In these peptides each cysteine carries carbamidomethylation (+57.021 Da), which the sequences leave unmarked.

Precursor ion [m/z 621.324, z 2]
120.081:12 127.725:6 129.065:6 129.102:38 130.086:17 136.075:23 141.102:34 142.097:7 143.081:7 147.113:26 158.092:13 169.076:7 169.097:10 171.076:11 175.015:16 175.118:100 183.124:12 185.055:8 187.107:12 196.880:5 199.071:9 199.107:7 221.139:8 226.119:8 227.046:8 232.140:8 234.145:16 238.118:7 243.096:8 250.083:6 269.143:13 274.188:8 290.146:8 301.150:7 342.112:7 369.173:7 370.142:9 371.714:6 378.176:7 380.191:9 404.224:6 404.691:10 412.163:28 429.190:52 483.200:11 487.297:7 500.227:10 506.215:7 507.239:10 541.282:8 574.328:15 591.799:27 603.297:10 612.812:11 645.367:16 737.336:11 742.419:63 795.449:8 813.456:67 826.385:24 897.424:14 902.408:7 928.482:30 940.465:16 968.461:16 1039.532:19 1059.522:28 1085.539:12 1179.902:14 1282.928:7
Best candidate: [Delta:H(2)C(2)]-RMDAPASAAAVR (confidence 0.90)
Mods: an acetaldehyde adduct on the N-terminus | Bond coverage: 11 of 11 | Protein: Aflatoxin B1 aldehyde reductase member 2 (AKR7A2, O43488) | Location: 50-61 | Precursor neutral mass: 1240.633 Da | Stretches of unproven order: none
Peak assignments: 175.118: y1 +R | 274.188: y2 +V | 487.297: y5 +AAA | 574.328: y6 +S | 645.367: y7 +A | 742.419: y8 +P | 371.714: y8^2+ | 813.456: y9 +A | 928.482: y10 +D | 1059.522: y11 +M | 183.124: b1 +[Delta:H(2)C(2)]-R | 429.190: b3 +MD | 500.227: b4 +A | 378.176: b7^2+ +PAS | 826.385: b8 +A | 897.424: b9 +A | 968.461: b10 +A | 158.092: y1-NH3 | 795.449: y9-H2O | 412.163: b3-NH3 | 483.200: b4-NH3 | 737.336: b7-H2O | 369.173: b7-H2O^2+ | 404.691: b8-H2O^2+ | 940.465: a10 | 612.812: precursor-NH3^2+ | 141.102: int AP-CO | 143.081: int AA | 169.097: int AP | 301.150: int ASAA

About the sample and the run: The sample was taken from Homo sapiens. The peptides come from proteins digested with trypsin. Peptides were fragmented with HCD and the spectra were recorded on Q Exactive HF.